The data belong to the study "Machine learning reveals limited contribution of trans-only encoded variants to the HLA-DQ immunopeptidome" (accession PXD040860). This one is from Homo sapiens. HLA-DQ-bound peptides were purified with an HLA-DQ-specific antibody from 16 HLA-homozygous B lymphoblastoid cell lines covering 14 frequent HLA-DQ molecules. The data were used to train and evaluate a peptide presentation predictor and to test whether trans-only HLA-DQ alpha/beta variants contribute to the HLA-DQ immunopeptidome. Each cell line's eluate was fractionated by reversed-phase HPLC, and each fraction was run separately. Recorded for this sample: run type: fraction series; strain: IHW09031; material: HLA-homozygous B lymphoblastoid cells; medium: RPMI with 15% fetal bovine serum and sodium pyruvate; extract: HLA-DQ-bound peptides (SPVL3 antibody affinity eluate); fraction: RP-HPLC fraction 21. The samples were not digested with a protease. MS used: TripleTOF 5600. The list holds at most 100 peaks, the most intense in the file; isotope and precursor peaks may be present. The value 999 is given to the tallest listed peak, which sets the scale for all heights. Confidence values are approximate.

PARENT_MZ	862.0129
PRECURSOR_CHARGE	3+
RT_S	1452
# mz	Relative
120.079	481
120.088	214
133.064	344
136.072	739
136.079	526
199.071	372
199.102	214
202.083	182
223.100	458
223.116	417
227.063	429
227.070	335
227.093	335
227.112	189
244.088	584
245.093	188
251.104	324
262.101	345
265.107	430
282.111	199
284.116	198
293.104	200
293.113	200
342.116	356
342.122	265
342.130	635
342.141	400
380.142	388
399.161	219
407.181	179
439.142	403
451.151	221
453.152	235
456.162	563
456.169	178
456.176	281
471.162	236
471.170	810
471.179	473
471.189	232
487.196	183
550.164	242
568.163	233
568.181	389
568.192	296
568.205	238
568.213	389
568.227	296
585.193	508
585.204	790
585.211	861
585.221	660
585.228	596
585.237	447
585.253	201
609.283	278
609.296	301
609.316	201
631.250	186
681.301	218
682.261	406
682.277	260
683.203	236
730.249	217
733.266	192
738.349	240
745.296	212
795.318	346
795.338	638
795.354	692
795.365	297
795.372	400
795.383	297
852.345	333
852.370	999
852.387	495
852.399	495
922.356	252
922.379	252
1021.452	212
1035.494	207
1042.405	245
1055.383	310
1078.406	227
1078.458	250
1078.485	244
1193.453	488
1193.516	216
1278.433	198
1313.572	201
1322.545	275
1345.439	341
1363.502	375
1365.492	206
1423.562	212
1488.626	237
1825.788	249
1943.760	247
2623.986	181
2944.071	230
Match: NPEDEPLGPEDEDSFSNAESYEN
Probability correct: 99%
Modifications: none | Theoretical neutral mass: 2583.0045 Da | Matched intensity: 29% | Protein: B-lymphocyte antigen CD19 (CD19, P15391)
Annotated peaks:
133.064	y1
262.101	y2
456.176	b4
585.211	b5
682.261	b6
795.354	b7
852.370	b8
1078.458	b10
1193.516	b11
1322.545	b12
1943.760	b18
244.088	y2-18
1042.405	y9-18
439.142	b4-17
568.192	b5-17
342.130	internal PED
380.142	internal ESY
471.170	internal PEDE
568.227	internal PEDEP
609.283	internal PLGPED
681.301	internal PEDEPL
120.079	imm(F)
245.093	y2-18 isotope